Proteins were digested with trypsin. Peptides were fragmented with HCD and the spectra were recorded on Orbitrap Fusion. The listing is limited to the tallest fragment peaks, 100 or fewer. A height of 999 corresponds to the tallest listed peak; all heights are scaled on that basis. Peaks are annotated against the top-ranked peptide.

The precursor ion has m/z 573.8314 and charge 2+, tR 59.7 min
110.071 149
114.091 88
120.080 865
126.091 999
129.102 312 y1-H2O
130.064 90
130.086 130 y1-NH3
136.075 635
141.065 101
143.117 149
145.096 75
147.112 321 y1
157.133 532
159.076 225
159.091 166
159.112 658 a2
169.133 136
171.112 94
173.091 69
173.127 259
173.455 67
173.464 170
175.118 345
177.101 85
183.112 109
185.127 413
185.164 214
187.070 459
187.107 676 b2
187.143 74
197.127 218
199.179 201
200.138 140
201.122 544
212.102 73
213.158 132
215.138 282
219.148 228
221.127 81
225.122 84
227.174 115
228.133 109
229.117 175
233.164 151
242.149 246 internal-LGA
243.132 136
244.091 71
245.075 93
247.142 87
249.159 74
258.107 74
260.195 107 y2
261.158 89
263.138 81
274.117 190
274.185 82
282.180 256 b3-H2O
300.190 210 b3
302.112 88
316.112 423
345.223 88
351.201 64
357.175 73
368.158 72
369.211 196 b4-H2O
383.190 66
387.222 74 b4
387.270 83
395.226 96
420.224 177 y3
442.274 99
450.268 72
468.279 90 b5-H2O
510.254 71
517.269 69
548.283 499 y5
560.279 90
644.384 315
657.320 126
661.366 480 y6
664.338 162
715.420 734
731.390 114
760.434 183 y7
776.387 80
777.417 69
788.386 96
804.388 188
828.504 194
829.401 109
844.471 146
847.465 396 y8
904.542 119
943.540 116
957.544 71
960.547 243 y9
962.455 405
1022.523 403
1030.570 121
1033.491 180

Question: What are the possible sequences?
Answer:
#1 SVLSVLGAC(+57.02)IK: secure

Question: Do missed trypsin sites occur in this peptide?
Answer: Missed cleavages: none.

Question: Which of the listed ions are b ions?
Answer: b2, b3 and b4.